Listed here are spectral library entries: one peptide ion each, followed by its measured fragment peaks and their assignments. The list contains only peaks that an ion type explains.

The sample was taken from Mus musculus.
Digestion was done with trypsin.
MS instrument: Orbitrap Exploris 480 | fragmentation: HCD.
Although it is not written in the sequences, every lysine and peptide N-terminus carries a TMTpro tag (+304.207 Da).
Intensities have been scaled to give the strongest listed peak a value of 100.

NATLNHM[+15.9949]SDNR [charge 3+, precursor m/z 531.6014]
[158.093]=16 <y1-NH3>
[175.120]=62 <y1>
[272.137]=14 <y2-NH3>
[289.164]=100 <y2>
[305.217]=21 <whole tag>
[404.192]=10 <y3>
[419.260]=31 <b1>
[473.217]=33 <y4-H2O>
[490.299]=35 <b2>
[491.224]=26 <y4>
[525.926]=15 <p-NH3+++>
[573.337]=23 <b3-H2O>
[574.261]=61 <y5-CH4SO>
[591.346]=51 <b3>
[638.259]=11 <y5>
[704.431]=19 <b4>
[711.322]=24 <y6-CH4SO>
[790.479]=10 <a5>
[818.472]=39 <b5>
[825.364]=23 <y7-CH4SO>
[938.447]=15 <y8-CH4SO>
Confidence: confident

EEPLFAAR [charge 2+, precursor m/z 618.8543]
[120.082]=52 <immonium F>
[158.093]=19 <y1-NH3>
[175.120]=80 <y1>
[229.131]=11 <y2-NH3>
[246.158]=12 <y2>
[300.169]=10 <y3-NH3>
[305.216]=15 <whole tag>
[317.196]=7 <y3>
[358.215]=11 <int(PLF)>
[429.253]=10 <int(PLFA)>
[434.261]=12 <b1>
[447.238]=9 <y4-NH3>
[464.264]=7 <y4>
[500.289]=7 <int(PLFAA)>
[535.309]=8 <a2>
[563.304]=46 <b2>
[657.376]=14 <y6-NH3>
[660.358]=9 <b3>
[674.403]=100 <y6>
[745.447]=10 <a4>
[773.442]=56 <b4>
[803.446]=28 <y7>
[892.518]=7 <a5>
[920.512]=16 <b5>
[991.552]=5 <b6>
Confidence: confident

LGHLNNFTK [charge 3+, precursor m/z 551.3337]
[120.081]=13 <immonium F>
[167.093]=4 <int(GH-CO)>
[195.088]=4 <int(GH)>
[201.099]=4 <int(NN-CO)>
[228.135]=6 <int(LN)>
[229.094]=6 <int(NN)>
[249.124]=2 <int(FT)>
[251.151]=2 <int(HL)>
[305.216]=12 <whole tag>
[306.694]=71 <b3++>
[342.179]=2 <int(LNN)>
[363.237]=15 <b4++>
[390.305]=5 <a1>
[411.254]=4 <b5-H2O++>
[418.301]=26 <b1>
[420.258]=30 <b5++>
[451.322]=41 <y1>
[468.768]=8 <b6-NH3++>
[475.322]=100 <b2>
[477.280]=13 <b6++>
[534.360]=2 <y2-H2O>
[545.659]=2 <p-NH3+++>
[545.992]=2 <p-NH3+++ M+1>
[584.386]=25 <a3>
[612.381]=58 <b3>
[697.470]=2 <a4>
[699.440]=22 <y3>
[725.467]=7 <b4>
[813.483]=10 <y4>
[839.510]=4 <b5>
[910.502]=7 <y5-NH3>
[927.527]=11 <y5>
[953.556]=3 <b6>
[1040.609]=3 <y6>
Confidence: confident

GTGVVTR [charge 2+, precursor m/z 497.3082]
[158.093]=16 <y1-NH3>
[175.120]=100 <y1>
[259.142]=22 <y2-NH3>
[276.169]=5 <y2>
[305.216]=13 <whole tag>
[358.210]=7 <y3-NH3>
[520.309]=32 <b3>
[531.328]=5 <y5>
[591.383]=21 <a4>
[619.377]=64 <b4>
[718.447]=21 <b5>
Confidence: confident

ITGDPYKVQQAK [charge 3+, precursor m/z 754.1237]
[305.216]=34 <whole tag>
[390.305]=18 <a1>
[418.300]=32 <b1>
[451.322]=30 <y1>
[519.349]=9 <b2>
[522.360]=29 <y2>
[576.370]=6 <b3>
[633.390]=5 <y3-NH3>
[650.419]=15 <y3>
[691.398]=100 <b4>
[693.425]=11 <int(PYK)>
[741.948]=12 <b8++>
[761.451]=7 <y4-NH3>
[778.478]=28 <y4>
[785.488]=42 <y8++>
[792.493]=5 <int(PYKV)>
[870.007]=7 <b10++>
[877.547]=23 <y5>
[920.552]=6 <int(PYKVQ)>
[922.036]=7 <y11++>
[951.517]=8 <b6>
[1048.615]=7 <int(PYKVQQ)>
Confidence: confident